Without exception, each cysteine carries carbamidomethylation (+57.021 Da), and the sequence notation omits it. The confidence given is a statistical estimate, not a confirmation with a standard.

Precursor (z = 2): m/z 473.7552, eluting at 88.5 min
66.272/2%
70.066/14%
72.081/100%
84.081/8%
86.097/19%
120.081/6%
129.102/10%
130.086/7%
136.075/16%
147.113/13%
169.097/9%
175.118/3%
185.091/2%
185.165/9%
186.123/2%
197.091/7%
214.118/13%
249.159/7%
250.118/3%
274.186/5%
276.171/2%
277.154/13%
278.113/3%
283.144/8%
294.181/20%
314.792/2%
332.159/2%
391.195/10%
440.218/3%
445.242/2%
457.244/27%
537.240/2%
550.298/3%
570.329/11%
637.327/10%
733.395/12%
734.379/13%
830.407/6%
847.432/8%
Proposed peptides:
1) VNYIYFK - 99%
Modifications: none; Molecular formula: C48H67N9O11; Calculated monoisotopic mass: 945.4960 Da; Precursor mass error: -0.2 ppm; Share of listed intensity explained: 77%; Cleavage: one end was not made by the enzyme
Ion assignments: 72.081 imm(V), 84.081 imm(K-NH3), 86.097 imm(L/I), 120.081 imm(F), 129.102 y1-H2O, 130.086 y1-NH3, 136.075 imm(Y), 147.113 y1, 186.123 a2, 197.091 b2-NH3, 214.118 b2, 250.118 internal NY-CO, 276.171 y2-H2O, 277.154 y2-NH3, 278.113 internal NY, 294.181 y2, 391.195 internal NYI, 440.218 y3-NH3, 457.244 y3, 570.329 y4, 733.395 y5, 830.407 y6-NH3, 847.432 y6

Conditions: The sample was digested using trypsin. MS instrument: Q Exactive Plus.